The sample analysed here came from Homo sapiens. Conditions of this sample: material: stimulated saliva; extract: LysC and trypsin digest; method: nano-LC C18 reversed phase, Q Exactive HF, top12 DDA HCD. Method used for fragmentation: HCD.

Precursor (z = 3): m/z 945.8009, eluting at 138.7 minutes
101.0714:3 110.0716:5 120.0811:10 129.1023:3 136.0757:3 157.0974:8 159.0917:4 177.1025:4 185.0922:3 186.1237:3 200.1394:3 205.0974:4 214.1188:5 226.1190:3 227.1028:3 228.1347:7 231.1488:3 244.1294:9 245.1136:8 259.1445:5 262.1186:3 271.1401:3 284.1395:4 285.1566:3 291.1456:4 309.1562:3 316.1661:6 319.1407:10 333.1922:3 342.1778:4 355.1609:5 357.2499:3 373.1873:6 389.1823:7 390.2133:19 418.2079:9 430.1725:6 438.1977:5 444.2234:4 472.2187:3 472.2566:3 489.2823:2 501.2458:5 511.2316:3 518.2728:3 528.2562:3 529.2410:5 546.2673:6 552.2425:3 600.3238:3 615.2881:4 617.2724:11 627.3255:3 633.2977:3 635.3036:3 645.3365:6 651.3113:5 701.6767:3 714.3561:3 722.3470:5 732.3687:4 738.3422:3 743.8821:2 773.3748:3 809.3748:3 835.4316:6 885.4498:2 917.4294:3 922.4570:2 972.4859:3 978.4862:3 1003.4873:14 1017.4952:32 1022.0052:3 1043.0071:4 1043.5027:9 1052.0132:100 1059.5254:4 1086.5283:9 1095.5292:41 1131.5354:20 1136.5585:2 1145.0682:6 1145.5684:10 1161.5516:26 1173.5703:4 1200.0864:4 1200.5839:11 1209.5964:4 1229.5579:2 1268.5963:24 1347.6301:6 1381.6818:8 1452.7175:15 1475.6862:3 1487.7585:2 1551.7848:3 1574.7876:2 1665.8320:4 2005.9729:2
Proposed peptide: GFGGVQVSPPNENVAIHNPFRPWWE via the M+1 peak
Conf.: 90%
Bonds covered: 17 of 24
Neutral mass: 2834.381 Da (M+1 peak)
Residues whose order the peaks leave open: G1-F2, P10-E12, P19-F20, P22-E25
Explained peaks: 101.0714 is imm Q, 110.0716 is imm H, 120.0811 is imm F, 129.1023 is int. GV-CO, 157.0974 is int. GV, 159.0917 is imm W, 177.1025 is a2, 185.0922 is int. SP, 186.1237 is int. NV-CO, 200.1394 is int. VQ-CO, 205.0974 is b2, 214.1188 is int. NV, 228.1347 is int. VQ, 262.1186 is b3, 284.1395 is int. PW, 285.1566 is int. GVQ, 291.1456 is a4, 309.1562 is int. PPN, 319.1407 is b4, 342.1778 is int. GGVQ, 390.2133 is a5, 418.2079 is b5, 438.1977 is int. PPNE, 518.2728 is a6, 528.2562 is b6-H2O, 529.2410 is b6-NH3, 546.2673 is b6, 552.2425 is int. PPNEN, 617.2724 is y4, 627.3255 is b7-H2O, 645.3365 is b7, 651.3113 is int. PPNENV, 714.3561 is b8-H2O, 732.3687 is b8, 773.3748 is y5, 1003.4873 is y16++, 1017.4952 is y7, 1043.0071 is y17-H2O++, 1043.5027 is y17-NH3++, 1052.0132 is y17++, 1086.5283 is y18-H2O++, 1095.5292 is y18++, 1131.5354 is y8, 1136.5585 is y19-NH3++, 1145.0682 is y19++, 1145.5684 is y19++ isotope, 1200.0864 is y20-H2O++, 1200.5839 is y20-NH3++, 1268.5963 is y9, 1381.6818 is y10, 1452.7175 is y11, 1551.7848 is y12, 1665.8320 is y13, 2005.9729 is y16